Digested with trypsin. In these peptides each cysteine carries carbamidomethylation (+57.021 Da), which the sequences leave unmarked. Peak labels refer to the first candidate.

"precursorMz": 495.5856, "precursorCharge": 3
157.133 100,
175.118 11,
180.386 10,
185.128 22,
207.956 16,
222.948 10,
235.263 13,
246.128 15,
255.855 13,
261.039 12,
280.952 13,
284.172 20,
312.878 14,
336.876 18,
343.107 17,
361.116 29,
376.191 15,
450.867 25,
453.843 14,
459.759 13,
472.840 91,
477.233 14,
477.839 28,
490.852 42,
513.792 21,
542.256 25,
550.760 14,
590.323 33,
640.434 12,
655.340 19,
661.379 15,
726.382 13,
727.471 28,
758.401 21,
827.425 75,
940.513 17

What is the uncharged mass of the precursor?
That works out to 1483.735 Da: (m/z − 1.00728) × 3.

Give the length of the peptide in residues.
It has 13 residues.

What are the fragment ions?
284.172: y2 +HK
542.256: y4 +EE
655.340: y5 +I
726.382: y6 +A
827.425: y7 +T
940.513: y8 +I
185.128: b2 +AI
157.133: a2
343.107: int EAC-H2O
361.116: int EAC

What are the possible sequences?
1. AIEACITAIEEHK	99%

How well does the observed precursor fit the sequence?
A theoretical m/z of 495.5853 puts the error at +0.6 ppm.

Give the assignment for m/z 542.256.
The ion observed at m/z 542.256 is y4. It represents the last 4 residues (EEHK), charge 1+.